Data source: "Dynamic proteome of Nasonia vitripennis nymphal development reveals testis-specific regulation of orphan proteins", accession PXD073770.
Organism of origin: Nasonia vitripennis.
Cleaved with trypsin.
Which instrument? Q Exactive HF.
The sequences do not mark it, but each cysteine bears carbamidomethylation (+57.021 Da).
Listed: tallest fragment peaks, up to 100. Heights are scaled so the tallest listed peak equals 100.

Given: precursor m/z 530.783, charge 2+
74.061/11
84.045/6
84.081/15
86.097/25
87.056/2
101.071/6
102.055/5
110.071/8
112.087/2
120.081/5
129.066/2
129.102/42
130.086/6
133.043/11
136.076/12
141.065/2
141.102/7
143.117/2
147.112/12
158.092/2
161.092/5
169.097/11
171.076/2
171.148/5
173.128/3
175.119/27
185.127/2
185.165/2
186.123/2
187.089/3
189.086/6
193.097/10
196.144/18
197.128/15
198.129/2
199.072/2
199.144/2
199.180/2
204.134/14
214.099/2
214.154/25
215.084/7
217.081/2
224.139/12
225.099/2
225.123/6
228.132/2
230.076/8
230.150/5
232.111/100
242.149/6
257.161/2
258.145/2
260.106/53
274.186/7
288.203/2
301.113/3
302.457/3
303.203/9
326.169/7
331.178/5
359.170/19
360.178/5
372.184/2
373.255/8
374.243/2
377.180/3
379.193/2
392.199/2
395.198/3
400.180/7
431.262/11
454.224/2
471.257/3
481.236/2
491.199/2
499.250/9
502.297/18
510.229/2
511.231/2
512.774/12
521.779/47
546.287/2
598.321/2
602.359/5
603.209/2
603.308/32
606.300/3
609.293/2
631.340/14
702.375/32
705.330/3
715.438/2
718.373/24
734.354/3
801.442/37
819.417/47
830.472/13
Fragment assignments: [(521.779, "parent-H2O^2+"), (819.417, "y7"), (175.119, "y1"), (86.097, "imm(L/I)"), (214.154, "a2"), (718.373, "y6"), (502.297, "y4"), (631.340, "y5"), (224.139, "b2-H2O"), (74.061, "imm(T)"), (373.255, "y3"), (326.169, "b3-NH3"), (274.186, "y2"), (84.045, "imm(E-H2O)"), (242.149, "b2"), (101.071, "a1"), (225.123, "b2-NH3"), (102.055, "imm(E)"), (112.087, "imm(R-NH3)"), (158.092, "y1-NH3"), (257.161, "y2-NH3")]
Ranked matches:
1) QLTSEEVVR (0.99)
Elemental formula: C44H77N13O17